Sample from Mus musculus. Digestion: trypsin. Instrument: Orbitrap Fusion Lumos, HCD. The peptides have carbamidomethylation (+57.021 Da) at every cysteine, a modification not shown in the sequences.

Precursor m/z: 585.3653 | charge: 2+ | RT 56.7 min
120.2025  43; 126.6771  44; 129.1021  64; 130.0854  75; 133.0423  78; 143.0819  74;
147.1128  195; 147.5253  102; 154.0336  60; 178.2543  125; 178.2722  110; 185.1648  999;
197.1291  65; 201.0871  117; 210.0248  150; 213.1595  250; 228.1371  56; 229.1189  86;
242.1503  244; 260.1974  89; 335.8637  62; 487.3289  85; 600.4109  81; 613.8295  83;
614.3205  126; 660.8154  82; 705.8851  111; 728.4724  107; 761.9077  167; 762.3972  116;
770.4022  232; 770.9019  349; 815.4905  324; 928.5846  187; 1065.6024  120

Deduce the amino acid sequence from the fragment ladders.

The neutral mass of the precursor (m/z 585.3653, 2+) is 1168.716 Da.

y ions, from the C-terminus, starting at water plus a proton (19.018):
y1 147.1128: +128.0950 = K
y2 260.1974: +113.0846 = L/I
y4 487.3289: +227.1315 = a gap that could be A + R, or L/I + N, or Q + V
y5 600.4109: +113.0820 = L/I
y6 728.4724: +128.0615 = Q
y7 815.4905: +87.0181 = S
y8 928.5846: +113.0941 = L/I
The gap from the last y ion to the whole peptide (MH+) is 241.14, which corresponds to a gap that could be L/I + Q

b series, N-terminal residue first, counted from a proton (1.007):
b2 143.0819: +142.0746 = perhaps A + A
b3 242.1503: +99.0684 = V

Result: {142.0746}VLSQL{227.1315}LK, incomplete where a mass is shown. L = Leu or Ile.

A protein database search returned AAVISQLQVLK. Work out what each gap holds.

142.0746 = AA (calculated 142.074)
227.1315 = QV (calculated 227.127)
Its calculated mass is 1168.718 Da, and the precursor gives 1168.716.

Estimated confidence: firm
Assigned peaks: y1-H2O = 129.1021 | y1-NH3 = 130.0854 | b2 = 143.0819 | y1 = 147.1128 | b3 = 242.1503 | y2 = 260.1974 | y4 = 487.3289 | y5 = 600.4109 | y6 = 728.4724 | y7 = 815.4905 | y8 = 928.5846